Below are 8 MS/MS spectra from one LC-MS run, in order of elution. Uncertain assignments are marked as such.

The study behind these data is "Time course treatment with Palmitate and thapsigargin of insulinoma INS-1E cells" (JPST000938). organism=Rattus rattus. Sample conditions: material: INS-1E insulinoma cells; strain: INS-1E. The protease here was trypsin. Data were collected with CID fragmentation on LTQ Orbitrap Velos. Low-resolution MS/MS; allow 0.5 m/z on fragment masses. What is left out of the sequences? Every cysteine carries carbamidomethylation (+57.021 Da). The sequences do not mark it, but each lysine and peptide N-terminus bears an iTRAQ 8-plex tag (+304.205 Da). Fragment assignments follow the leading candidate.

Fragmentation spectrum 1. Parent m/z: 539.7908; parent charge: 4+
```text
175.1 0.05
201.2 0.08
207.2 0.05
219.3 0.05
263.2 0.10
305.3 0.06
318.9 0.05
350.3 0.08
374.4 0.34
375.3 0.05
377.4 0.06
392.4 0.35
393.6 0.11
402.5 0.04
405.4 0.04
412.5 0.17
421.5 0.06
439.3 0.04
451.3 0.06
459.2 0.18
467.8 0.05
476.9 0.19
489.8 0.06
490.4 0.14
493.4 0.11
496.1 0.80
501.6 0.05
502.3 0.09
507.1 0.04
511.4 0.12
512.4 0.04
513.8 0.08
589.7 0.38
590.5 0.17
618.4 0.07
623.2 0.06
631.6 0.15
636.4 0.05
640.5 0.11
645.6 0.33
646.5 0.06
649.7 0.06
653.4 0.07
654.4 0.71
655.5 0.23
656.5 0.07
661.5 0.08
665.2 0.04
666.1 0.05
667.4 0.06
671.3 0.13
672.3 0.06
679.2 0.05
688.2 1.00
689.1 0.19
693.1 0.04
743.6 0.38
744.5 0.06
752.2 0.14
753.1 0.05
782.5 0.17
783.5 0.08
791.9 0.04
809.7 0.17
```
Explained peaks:
* 175.1 = y_1 +R
* 412.5 = y_4 2+ +SKE
* 476.9 = y_5 2+ +E
* 589.7 = y_7 2+ +PE
* 393.6 = y_7 3+
* 631.6 = y_8 2+ +T[Dehydrated]
* 688.2 = y_9 2+ +L
* 459.2 = y_9 3+
* 752.2 = y_10 2+ +Q
* 809.7 = y_11 2+ +D
* 392.4 = b_1 +S
* 654.4 = b_3 +FD
* 782.5 = b_4 +Q
* 636.4 = b_3-H2O
* 511.4 = a_2
* 655.5 = b_3 M+1
* 783.5 = b_4 M+1
Best match: SFDQLT[Dehydrated]PEESKER
Match probability: 0.85
Other possibilities: anything else, probability 0.15
Backbone bonds with an ion: 9 of 12; Protein match: Calumenin (Calu, A6IEC6); Measured neutral mass: 2155.134 Da; Order taken from the database: P7-E8, S10-E12

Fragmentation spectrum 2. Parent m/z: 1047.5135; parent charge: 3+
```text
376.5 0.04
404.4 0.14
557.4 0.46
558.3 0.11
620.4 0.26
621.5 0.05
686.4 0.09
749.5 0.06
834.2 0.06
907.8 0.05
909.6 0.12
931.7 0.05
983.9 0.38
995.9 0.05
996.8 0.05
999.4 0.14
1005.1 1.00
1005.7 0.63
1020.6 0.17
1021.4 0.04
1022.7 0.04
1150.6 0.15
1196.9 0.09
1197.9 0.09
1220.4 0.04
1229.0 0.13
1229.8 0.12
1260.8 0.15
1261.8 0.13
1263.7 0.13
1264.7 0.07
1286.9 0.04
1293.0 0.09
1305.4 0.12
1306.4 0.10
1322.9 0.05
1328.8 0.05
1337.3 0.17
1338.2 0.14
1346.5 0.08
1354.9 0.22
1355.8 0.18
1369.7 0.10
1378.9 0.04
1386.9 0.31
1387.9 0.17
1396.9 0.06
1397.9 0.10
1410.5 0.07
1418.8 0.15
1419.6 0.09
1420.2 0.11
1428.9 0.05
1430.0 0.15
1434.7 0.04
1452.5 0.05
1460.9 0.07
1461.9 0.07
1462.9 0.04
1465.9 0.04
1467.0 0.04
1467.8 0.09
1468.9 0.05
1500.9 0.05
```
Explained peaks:
* 557.4 = y_5
* 686.4 = y_6 +E
* 1428.9 = y_9 +FM[Dioxidation]K
* 1196.9 = y_18 2+
* 404.4 = b_1 +V
* 620.4 = b_3 +TD
* 749.5 = b_4 +E
* 909.6 = b_5 +C
* 1022.7 = b_6 +I
* 1150.6 = b_7 +Q
* 1263.7 = b_8 +I
* 1293.0 = b_17 2+
* 376.5 = a_1
* 1467.8 = b_10 or y_10-H2O
* 558.3 = y_5 M+1
* 621.5 = b_3 M+1
Best match: VTDECIQIM[Oxidation]GGMGFM[Dioxidation]KEPGVER
Match probability: 0.55
Other possibilities: VTDECIQIM[Oxidation]GGM[Dioxidation]GFMKEPGVER, probability 0.30; anything else, probability 0.15
Positional isomers that this scan does not fully resolve.
Protein match: Very long-chain specific acyl-CoA dehydrogenase, mitochondrial (Acadvl, P45953); Measured neutral mass: 3139.519 Da

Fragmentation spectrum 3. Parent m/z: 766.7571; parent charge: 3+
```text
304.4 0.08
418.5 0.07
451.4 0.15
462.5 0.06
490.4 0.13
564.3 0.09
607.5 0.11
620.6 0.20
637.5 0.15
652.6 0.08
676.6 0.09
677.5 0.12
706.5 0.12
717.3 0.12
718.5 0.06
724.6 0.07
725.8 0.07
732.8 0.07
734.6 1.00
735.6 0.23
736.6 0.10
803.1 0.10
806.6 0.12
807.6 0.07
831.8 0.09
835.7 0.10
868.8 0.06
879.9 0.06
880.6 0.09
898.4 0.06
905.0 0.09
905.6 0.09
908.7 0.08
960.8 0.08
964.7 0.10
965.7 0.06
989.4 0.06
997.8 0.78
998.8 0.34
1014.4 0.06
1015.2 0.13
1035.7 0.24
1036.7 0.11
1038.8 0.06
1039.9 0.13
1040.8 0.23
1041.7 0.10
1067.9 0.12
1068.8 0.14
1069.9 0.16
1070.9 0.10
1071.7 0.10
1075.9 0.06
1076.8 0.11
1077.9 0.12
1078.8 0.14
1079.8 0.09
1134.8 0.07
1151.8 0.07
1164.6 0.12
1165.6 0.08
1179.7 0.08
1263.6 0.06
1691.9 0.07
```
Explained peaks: nothing assigned
Best match: none found
Measured neutral mass: 2297.249 Da

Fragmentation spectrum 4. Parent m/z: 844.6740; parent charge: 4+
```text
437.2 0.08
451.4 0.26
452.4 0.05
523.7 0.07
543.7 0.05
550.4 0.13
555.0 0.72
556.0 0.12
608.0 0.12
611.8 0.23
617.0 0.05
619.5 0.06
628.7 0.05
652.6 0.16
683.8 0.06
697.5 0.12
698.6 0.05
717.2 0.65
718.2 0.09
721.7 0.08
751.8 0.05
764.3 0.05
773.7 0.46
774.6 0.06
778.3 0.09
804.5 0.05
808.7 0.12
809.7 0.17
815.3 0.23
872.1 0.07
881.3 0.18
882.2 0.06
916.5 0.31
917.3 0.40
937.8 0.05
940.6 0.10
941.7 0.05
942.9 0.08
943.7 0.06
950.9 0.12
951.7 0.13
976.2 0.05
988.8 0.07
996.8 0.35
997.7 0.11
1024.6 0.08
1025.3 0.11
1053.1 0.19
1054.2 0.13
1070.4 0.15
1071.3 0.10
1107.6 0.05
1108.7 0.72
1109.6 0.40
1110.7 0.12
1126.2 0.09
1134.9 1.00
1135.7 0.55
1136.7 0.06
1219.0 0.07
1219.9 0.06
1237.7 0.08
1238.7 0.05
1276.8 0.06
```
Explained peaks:
* 451.4 = y_1 +K
* 550.4 = y_2 +V
* 697.5 = y_3 +M[Oxidation]
* 940.6 = y_5 +N[Deamidated]Q
* 1108.7 = y_7 +PA
* 555.0 = y_7 2+
* 1237.7 = y_8 +E
* 619.5 = y_8 2+
* 617.0 = b_8 2+
* 652.6 = b_9 2+ +A
* 717.2 = b_10 2+ +E
* 773.7 = b_11 2+ +I
* 881.3 = b_13 2+ +TN
* 996.8 = b_15 2+ +AC
* 1070.4 = b_16 2+ +F
* 1134.9 = b_17 2+ +E
* 872.1 = b_13-H2O 2+
* 452.4 = y_1 M+1
* 698.6 = y_3 M+1
* 941.7 = y_5 M+1
* 1109.6 = y_7 M+1
* 1238.7 = y_8 M+1
Best match: AYHEQLSVAEITNACFEPAN[Deamidated]QM[Oxidation]VK
Match probability: 0.70
Other possibilities: AYHEQLSVAEITNACFEPANQ[Deamidated]M[Oxidation]VK, probability 0.10; AYHEQLSVAEITN[Deamidated]ACFEPANQM[Oxidation]VK, probability 0.10
Positional isomers that this scan does not fully resolve.
Measured neutral mass: 3374.667 Da

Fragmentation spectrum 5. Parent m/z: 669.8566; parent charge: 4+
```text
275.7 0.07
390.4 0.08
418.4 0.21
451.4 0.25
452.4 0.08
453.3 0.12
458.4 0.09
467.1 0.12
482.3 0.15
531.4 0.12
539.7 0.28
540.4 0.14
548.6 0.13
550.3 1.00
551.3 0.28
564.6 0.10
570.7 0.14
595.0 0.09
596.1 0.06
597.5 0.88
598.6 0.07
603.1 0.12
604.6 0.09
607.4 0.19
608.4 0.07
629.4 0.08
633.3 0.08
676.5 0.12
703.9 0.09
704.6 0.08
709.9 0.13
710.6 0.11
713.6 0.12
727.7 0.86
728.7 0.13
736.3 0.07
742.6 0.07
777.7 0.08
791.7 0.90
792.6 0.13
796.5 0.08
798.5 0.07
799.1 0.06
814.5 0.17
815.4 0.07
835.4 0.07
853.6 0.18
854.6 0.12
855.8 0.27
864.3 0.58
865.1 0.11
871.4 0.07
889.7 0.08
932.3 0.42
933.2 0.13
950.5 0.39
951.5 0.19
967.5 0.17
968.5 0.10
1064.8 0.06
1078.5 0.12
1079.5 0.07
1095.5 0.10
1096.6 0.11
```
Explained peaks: nothing assigned
Best match: not identified
Measured neutral mass: 2675.397 Da

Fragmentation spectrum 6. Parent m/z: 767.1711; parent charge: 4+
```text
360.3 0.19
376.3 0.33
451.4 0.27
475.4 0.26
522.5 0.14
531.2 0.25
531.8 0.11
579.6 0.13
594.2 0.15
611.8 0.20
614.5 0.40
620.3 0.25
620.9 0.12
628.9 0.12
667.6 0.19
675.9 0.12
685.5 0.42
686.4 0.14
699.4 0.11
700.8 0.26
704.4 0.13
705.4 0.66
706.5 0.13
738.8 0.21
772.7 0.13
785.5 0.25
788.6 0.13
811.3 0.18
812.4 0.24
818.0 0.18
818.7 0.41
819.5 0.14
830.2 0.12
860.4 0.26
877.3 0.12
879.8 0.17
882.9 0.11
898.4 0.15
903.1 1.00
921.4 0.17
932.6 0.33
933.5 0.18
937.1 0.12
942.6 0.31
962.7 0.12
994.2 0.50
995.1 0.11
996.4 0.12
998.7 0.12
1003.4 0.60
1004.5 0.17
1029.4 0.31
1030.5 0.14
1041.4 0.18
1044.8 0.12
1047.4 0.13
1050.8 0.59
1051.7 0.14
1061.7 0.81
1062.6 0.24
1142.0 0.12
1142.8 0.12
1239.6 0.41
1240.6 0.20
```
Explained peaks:
* 451.4 = y_1 +K
* 614.5 = y_2 +Y
* 685.5 = y_3 +A
* 898.4 = y_13 2+
* 1003.4 = y_15 2+ +PL
* 376.3 = b_1 +A
* 475.4 = b_2 +V
* 705.4 = b_4 +TE
* 818.7 = b_5 +L
* 932.6 = b_6 +N
* 1061.7 = b_7 +E
* 937.1 = b_14 2+
* 994.2 = b_15 2+ +N
* 1050.8 = b_16 2+ +L
* 1142.0 = b_18 2+ +LS[Dehydrated]
* 686.4 = y_3 M+1
* 706.5 = b_4 M+1
* 819.5 = b_5 M+1
* 933.5 = b_6 M+1
* 1062.6 = b_7 M+1
Best match: AVTELNEPLSNEDRNLLS[Dehydrated]VAYK
Match probability: 0.75
Other possibilities: anything else, probability 0.25
Measured neutral mass: 3064.655 Da

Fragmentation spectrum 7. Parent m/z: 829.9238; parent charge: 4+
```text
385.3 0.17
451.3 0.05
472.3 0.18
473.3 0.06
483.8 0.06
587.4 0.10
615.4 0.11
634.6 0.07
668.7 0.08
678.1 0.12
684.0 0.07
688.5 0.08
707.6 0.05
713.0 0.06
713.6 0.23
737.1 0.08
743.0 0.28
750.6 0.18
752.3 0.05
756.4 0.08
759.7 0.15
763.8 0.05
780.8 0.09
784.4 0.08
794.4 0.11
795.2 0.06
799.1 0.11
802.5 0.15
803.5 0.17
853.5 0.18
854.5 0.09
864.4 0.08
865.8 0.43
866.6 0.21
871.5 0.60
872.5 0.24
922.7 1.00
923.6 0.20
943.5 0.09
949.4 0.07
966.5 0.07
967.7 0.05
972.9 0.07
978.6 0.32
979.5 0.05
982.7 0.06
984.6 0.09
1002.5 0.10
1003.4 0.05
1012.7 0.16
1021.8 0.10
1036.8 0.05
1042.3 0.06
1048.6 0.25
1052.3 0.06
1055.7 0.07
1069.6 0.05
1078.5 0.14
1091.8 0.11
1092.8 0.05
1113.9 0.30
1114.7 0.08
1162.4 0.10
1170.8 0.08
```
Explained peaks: nothing assigned
Best match: no peptide assigned
Measured neutral mass: 3315.666 Da

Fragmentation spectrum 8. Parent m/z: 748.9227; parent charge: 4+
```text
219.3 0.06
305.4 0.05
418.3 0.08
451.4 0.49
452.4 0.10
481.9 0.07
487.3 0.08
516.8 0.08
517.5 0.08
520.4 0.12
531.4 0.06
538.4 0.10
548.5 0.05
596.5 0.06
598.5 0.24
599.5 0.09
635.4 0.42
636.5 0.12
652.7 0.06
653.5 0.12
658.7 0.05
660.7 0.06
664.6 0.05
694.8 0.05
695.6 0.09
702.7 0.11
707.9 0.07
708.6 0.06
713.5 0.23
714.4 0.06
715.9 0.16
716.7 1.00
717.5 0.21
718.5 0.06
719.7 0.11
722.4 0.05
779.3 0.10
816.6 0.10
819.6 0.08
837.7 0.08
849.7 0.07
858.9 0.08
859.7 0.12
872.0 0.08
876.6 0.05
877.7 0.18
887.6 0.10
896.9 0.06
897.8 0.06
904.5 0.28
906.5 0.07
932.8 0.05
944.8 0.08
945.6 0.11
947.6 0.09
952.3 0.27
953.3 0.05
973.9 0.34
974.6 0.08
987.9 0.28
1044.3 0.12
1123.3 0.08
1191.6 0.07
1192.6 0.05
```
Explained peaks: nothing assigned
Best match: no peptide assigned
Measured neutral mass: 2991.662 Da